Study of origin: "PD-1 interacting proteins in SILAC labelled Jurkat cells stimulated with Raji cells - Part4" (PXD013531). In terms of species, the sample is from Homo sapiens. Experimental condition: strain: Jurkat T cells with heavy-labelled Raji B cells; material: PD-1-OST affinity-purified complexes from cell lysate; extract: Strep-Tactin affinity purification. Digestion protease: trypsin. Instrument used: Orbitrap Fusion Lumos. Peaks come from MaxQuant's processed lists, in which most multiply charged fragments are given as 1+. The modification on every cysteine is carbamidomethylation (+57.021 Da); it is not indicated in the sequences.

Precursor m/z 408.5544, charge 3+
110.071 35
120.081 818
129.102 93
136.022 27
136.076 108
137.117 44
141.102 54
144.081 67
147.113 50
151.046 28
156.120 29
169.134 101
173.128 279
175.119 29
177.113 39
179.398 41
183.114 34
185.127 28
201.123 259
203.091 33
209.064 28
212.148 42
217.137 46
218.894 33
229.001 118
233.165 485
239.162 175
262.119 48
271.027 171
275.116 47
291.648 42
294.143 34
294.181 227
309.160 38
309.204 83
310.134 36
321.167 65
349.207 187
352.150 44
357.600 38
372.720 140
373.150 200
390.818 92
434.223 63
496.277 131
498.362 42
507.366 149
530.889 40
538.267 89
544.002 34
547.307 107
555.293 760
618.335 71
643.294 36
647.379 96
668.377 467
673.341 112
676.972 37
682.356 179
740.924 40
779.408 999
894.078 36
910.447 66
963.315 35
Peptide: LSLMPWFHGK(+8.01)
Assignment confidence: confident
Could also be: none in contention
Mods: a heavy SILAC label on K10; Monoisotopic mass: 1222.6412 Da; Backbone bonds with an ion: 7 of 9; Order taken from the database: L1-S2, G9-K10
Peaks accounted for: 110.071: immonium H, 120.081: immonium F, 137.117: y1-18, 173.128: a2, 183.114: b2-18, 201.123: b2, 212.148: y2, 349.207: y3, 496.277: y4, 682.356: y5, 779.408: y6, 910.447: y7